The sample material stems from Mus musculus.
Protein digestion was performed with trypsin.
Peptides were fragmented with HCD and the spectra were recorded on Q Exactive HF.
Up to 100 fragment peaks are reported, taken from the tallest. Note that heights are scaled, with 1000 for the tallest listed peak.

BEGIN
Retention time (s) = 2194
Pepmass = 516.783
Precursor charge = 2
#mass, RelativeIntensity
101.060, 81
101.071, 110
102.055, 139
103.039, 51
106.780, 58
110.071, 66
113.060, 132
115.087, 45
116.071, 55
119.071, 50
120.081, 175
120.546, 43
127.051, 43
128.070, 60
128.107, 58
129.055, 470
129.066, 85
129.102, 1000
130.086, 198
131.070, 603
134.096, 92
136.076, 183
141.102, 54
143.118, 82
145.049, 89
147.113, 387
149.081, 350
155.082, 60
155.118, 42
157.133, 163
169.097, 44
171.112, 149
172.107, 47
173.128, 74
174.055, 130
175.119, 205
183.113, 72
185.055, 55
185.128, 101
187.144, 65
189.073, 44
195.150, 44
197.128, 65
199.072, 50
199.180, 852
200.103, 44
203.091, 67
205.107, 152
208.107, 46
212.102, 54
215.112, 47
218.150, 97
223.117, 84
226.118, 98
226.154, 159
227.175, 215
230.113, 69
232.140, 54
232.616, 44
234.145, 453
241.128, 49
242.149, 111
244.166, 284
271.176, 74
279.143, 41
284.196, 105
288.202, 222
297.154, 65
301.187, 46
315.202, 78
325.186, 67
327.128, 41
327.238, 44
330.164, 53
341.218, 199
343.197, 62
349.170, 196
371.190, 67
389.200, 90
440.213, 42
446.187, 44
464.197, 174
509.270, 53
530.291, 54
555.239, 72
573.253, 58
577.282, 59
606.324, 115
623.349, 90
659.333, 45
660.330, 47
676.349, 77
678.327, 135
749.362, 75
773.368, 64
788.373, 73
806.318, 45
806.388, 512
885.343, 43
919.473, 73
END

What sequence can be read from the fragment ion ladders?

The precursor ion at m/z 516.783 carries charge 2+, so its neutral mass is 1031.551 Da.

For the y series, read from the C-terminus and start from water plus a proton (19.018):
y1 147.113: +128.095 = K
y2 234.145: +87.032 = S
y3 349.170: +115.025 = perhaps D
y4 464.197: +115.027 = D
y5 577.282: +113.085 = L/I
y6 678.327: +101.045 = T
y7 749.362: +71.035 = A
y8 806.388: +57.026 = G
y9 919.473: +113.085 = L/I
How far from the last y ion to MH+? 113.09 = L/I

The b ions, taken from the N-terminus, build up from a proton (1.007):
b2 227.175: +226.168 = perhaps L/I + L/I
b3 284.196: +57.021 = G

What the steps support is LLGATLD<gap 115.025>SK; they leave the rest open. Each L may be isoleucine.

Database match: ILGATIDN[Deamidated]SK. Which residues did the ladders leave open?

115.025 Da is N[Deamidated], whose residues add up to 115.027.
Calculated mass 1031.550 Da; observed 1031.551 Da.

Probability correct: 0.99
Labelled peaks: 129.10 y1-H2O, 199.18 a2, 806.39 y8, 234.15 y2, 147.11 y1, 227.18 b2, 130.09 y1-NH3, 349.17 y3, 464.20 y4, 678.33 y6, 242.15 LGA internal, 284.20 b3, 749.36 y7, 788.37 y8-H2O, 919.47 y9, 230.11 GAT internal, 343.20 LGAT internal, 577.28 y5, 212.10 GAT-H2O internal, 330.16 TID internal, 446.19 y4-H2O